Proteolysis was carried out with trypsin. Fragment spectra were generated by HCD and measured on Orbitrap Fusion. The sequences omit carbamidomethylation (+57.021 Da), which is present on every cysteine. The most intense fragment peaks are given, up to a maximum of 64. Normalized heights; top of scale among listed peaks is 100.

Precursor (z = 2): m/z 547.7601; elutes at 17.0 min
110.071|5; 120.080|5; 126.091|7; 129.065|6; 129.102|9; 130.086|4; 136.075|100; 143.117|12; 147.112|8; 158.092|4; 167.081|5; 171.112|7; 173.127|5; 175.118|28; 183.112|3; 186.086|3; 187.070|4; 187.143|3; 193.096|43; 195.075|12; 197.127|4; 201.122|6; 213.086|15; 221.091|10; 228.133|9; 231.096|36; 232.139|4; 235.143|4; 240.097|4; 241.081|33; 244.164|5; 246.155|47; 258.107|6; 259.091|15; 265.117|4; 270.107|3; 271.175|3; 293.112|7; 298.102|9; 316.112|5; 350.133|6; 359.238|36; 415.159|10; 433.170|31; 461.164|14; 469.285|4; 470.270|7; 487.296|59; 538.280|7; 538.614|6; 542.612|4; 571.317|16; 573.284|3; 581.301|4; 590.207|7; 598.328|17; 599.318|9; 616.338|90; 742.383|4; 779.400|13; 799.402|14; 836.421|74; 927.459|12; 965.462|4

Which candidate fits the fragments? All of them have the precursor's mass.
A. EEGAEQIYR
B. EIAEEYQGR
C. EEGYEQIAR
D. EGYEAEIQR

C
Matched b and y ions per candidate: 6 for A, 3 for B, 10 for C and 5 for D.

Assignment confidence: 0.99
Ions assigned: 175.118 -> y1; 246.155 -> y2; 359.238 -> y3; 487.296 -> y4; 616.338 -> y5; 779.400 -> y6; 836.421 -> y7; 965.462 -> y8; 259.091 -> b2; 316.112 -> b3; 158.092 -> y1-NH3; 469.285 -> y4-H2O; 470.270 -> y4-NH3; 598.328 -> y5-H2O; 599.318 -> y5-NH3; 241.081 -> b2-H2O; 298.102 -> b3-H2O; 461.164 -> b4-H2O; 590.207 -> b5-H2O; 231.096 -> a2; 187.070 -> internal-EG; 193.096 -> internal-GY-CO; 221.091 -> internal-GY; 240.097 -> internal-EQ-H2O; 258.107 -> internal-EQ; 265.117 -> internal-YE-CO; 293.112 -> internal-YE; 350.133 -> internal-EGY; 136.075 -> imm. Y